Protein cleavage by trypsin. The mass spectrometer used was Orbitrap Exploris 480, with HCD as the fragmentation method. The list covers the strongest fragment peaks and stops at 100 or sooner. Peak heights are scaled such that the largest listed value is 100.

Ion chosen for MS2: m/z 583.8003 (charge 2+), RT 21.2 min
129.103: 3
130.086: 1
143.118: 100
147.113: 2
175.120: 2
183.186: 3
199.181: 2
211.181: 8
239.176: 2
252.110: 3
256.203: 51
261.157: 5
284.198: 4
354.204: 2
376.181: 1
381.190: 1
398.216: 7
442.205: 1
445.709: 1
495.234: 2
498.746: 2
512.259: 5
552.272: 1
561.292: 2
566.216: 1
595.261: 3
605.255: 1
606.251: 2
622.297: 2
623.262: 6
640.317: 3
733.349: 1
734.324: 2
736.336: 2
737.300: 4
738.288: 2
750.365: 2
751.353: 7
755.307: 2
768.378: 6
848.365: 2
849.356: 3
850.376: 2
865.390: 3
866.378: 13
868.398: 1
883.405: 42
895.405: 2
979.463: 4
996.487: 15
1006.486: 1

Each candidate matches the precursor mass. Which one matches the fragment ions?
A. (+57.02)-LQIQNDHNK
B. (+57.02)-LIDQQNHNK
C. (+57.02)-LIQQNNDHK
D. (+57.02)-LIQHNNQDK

Best fit: B

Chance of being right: 85%
Assigned peaks: 129.103 -> y1-H2O, 130.086 -> y1-NH3, 143.118 -> a1, 147.113 -> y1, 252.110 -> NH internal, 256.203 -> a2, 261.157 -> y2, 284.198 -> b2, 376.181 -> y6-NH3++, 381.190 -> y3-NH3, 398.216 -> y3, 442.205 -> y7++, 495.234 -> y4-NH3, 498.746 -> y8++, 512.259 -> y4, 640.317 -> y5, 751.353 -> y6-NH3, 768.378 -> y6, 865.390 -> y7-H2O, 866.378 -> y7-NH3, 883.405 -> y7, 979.463 -> y8-NH3, 996.487 -> y8